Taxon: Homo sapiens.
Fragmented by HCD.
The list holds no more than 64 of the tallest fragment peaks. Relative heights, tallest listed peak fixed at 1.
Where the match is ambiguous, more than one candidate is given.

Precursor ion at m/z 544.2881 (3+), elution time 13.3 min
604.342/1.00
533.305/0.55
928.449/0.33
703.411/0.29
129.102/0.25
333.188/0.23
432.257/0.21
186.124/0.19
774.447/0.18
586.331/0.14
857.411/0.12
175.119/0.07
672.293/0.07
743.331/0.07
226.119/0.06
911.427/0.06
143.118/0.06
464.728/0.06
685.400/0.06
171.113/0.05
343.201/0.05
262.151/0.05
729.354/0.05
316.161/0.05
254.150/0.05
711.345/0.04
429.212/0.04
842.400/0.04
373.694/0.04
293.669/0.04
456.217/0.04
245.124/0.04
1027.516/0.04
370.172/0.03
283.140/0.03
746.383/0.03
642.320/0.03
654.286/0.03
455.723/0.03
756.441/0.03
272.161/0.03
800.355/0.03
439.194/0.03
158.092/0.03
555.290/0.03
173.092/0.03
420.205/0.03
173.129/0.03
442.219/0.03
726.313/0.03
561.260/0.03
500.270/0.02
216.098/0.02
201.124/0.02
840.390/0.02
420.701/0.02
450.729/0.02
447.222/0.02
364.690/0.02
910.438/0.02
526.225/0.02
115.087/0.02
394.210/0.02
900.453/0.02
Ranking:
1. GKPQGSSSQAVATVASR (98%)
PTMs: none
Formula: C66H115N23O25
Precursor mass error: -0.6 ppm
Matched intensity: 86%
Organism: Homo sapiens
Neutral mass: 1629.842 Da
Residues the ladder does not order: G1-K2, P3-S6
Peak assignments: 143.118 internal AV-28 | 158.092 y1-17 | 171.113 internal AV | 173.092 internal AT | 173.129 internal TV-28 | 175.119 y1 | 186.124 b2 | 201.124 internal TV | 216.098 internal SQ | 226.119 b5-17(2+) | 245.124 y2-17 | 254.150 internal VAT-18 | 262.151 y2 | 272.161 internal VAT | 283.140 internal PQG | 293.669 y6-18(2+) | 316.161 y3-17 | 333.188 y3 | 343.201 y7-18(2+) | 370.172 internal PQGS | 394.210 b4-17 | 420.205 b9-18(2+) | 420.701 b9-17(2+) | 429.212 b9(2+) | 432.257 y4 | 455.723 b10-18(2+) | 456.217 b10-17(2+) | 464.728 b10(2+) | 533.305 y5 | 555.290 b6 | 586.331 y6-18 | 604.342 y6 | 642.320 b7 | 685.400 y7-18 | 703.411 y7 | 711.345 b8-18 | 729.354 b8 | 756.441 y8-18 | 774.447 y8 | 840.390 b9-17 | 857.411 b9 | 900.453 a10 | 910.438 b10-18 | 911.427 b10-17 | 928.449 b10 | 1027.516 b11